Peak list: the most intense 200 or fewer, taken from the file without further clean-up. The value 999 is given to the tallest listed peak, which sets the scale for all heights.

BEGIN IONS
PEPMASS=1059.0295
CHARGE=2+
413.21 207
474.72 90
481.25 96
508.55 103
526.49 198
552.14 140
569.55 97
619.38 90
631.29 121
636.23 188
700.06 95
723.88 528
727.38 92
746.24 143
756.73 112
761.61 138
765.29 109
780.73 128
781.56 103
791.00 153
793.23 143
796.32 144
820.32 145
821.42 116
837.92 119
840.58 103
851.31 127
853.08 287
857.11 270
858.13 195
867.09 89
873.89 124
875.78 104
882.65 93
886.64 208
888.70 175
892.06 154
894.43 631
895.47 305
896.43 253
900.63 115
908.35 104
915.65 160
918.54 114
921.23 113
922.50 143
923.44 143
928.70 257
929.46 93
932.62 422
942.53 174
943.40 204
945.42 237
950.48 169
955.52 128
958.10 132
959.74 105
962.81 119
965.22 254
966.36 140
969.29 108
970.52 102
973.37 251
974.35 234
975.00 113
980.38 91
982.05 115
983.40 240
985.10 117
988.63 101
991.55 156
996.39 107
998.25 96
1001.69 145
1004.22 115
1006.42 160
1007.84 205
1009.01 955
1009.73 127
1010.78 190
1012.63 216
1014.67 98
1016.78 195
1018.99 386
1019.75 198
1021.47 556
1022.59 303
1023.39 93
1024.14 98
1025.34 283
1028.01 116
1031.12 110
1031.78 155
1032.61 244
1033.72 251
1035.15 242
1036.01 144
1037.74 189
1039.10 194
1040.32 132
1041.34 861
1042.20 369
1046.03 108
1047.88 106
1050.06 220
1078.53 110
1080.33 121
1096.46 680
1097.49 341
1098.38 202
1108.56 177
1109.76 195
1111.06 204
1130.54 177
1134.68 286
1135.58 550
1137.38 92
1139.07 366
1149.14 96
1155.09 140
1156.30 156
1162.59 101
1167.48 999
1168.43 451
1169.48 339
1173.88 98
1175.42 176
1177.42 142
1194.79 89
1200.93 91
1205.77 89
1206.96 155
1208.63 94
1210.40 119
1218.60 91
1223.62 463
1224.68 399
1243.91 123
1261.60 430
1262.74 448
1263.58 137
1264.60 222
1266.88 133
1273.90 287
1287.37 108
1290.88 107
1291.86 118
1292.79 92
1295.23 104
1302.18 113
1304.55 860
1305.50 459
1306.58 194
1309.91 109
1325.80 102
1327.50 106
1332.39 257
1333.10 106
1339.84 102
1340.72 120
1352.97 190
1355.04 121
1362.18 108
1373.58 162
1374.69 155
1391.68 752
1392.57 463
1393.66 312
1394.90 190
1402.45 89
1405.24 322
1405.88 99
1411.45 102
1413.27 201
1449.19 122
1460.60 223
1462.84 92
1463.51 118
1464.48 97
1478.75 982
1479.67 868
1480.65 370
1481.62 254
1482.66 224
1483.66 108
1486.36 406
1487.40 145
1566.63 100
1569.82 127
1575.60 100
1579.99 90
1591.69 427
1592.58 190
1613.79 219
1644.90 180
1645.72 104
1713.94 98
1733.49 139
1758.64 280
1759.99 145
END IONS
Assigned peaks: 413.21 b4+ | 636.23 y5+ | 765.29 y6+ | 894.43 y7+ | 895.47 y7+ isotope | 950.48 b9+ | 1021.47 b10+ | 1022.59 b10+ isotope | 1050.06 prec-H2O++ | 1096.46 y9+ | 1097.49 y9+ isotope | 1108.56 b11+ | 1167.48 y10+ | 1168.43 y10+ isotope | 1223.62 b12+ | 1224.68 b12+ isotope | 1304.55 y11+ | 1305.50 y11+ isotope | 1391.68 y12+ | 1392.57 y12+ isotope | 1478.75 y13+ | 1479.67 y13+ isotope | 1591.69 y14+ | 1592.58 y14+ isotope
Peptide candidates: {"AVIEILSSHASDEEYLGQR": "99%"}
Mods: none; Formula: C91H145N25O33; Calculated monoisotopic mass: 2116.0437 Da; Precursor mass error: +0.4 ppm; Explained intensity: 27%; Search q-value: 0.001; Observed mass: 2116.044 Da; Specificity: one end was not made by the enzyme; Residues the ladder does not order: A1-E4, Y15-R19

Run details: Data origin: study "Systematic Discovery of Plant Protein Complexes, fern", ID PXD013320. Source species: Ceratopteris richardii. The sample: run type: fraction series; material: frond extract; extract: native extract, size exclusion chromatography. Enzyme used for proteolysis: trypsin. Mass spectrometer used: Orbitrap Fusion. Fragment tolerance: 0.5 m/z.